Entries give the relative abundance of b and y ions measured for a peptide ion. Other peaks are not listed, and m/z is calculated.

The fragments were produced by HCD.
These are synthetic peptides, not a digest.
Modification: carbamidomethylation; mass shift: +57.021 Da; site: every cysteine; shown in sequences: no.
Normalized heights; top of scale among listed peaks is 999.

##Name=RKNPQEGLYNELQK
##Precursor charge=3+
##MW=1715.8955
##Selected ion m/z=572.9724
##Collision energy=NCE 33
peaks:
(147.113, 150) "y1"
(200.127, 40) "b3²⁺"
(248.653, 70) "b4²⁺"
(275.171, 200) "y2"
(285.203, 10) "b2"
(312.682, 140) "b5²⁺"
(377.204, 130) "b6²⁺"
(388.255, 200) "y3"
(397.706, 80) "y6²⁺"
(399.246, 240) "b3"
(405.714, 150) "b7²⁺"
(454.248, 30) "y7²⁺"
(462.257, 100) "b8²⁺"
(496.299, 10) "b4"
(517.298, 200) "y4"
(543.788, 40) "b9²⁺"
(624.358, 290) "b5"
(631.341, 549) "y5"
(659.836, 20) "y11²⁺"
(665.331, 60) "b11²⁺"
(753.400, 200) "b6"
(785.902, 10) "b13²⁺"
(794.404, 999) "y6"
(810.422, 400) "b7"
(907.488, 180) "y7"
(923.506, 190) "b8"
(964.510, 340) "y8"
(1086.569, 30) "b9"
(1093.552, 110) "y9"

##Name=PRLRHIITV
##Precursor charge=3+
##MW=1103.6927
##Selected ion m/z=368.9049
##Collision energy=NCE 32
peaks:
(110.071, 250) "immonium H"
(118.086, 333) "y1"
(219.134, 321) "y2"
(262.177, 95) "b4²⁺"
(330.706, 999) "b5²⁺"
(367.245, 12) "b3"
(387.248, 809) "b6²⁺"
(443.790, 309) "b7²⁺"
(494.314, 48) "b8²⁺"
(523.346, 250) "b4"
(660.405, 59) "b5"
(773.489, 59) "b6"

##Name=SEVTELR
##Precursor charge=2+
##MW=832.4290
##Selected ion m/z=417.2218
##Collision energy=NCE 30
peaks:
(175.119, 200) "y1"
(217.082, 340) "b2"
(288.203, 130) "y2"
(617.362, 999) "y5"
(746.404, 50) "y6"